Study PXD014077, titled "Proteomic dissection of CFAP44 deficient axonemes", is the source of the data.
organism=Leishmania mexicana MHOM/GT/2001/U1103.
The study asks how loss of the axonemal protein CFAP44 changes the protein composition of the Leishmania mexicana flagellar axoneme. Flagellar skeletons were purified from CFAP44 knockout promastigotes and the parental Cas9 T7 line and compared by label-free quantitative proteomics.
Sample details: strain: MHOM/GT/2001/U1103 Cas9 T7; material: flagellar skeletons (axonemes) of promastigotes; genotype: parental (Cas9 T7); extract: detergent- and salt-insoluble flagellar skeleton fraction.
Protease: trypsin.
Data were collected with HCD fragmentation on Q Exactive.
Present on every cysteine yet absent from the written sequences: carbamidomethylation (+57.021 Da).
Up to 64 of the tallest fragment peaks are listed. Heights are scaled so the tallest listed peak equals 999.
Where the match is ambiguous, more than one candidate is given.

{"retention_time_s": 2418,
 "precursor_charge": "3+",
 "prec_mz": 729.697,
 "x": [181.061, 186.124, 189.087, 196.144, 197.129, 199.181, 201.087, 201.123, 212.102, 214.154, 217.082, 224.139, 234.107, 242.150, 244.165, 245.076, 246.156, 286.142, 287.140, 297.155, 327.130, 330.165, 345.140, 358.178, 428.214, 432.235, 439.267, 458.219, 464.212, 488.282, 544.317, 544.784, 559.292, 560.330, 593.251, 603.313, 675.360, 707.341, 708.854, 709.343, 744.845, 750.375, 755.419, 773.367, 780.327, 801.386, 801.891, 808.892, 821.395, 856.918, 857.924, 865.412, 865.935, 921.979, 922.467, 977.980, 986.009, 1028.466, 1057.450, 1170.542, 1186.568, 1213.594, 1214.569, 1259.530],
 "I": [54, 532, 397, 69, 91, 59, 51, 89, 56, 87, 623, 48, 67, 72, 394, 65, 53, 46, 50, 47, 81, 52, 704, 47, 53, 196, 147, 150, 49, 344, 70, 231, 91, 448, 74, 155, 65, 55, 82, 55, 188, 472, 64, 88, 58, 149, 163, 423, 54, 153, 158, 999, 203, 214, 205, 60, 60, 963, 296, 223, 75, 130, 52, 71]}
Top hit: SEQLIAENVDRQEDAWRK
Confidence: very strong, 99%
Next best: none
Molecular formula: C92H147N29O33 | Calculated monoisotopic mass: 2186.0716 Da | Cleavages seen: 9 of 17 | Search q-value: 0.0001 | Taxon: Leishmania mexicana | Residues whose order the peaks leave open: S1-E2, N8-D10, R11-E13, A15-K18
Peak assignments: y4 560.330 | y5 675.360 | y8++ 544.784 | y11++ 708.854 | y12++ 773.367 | y13++ 808.892 | y15++ 921.979 | y16++ 986.009 | b2 217.082 | b3 345.140 | b4 458.219 | y9-NH3 1186.568 | y14-NH3++ 856.918 | b3-H2O 327.130 | a2 189.087 | int IAEN 428.214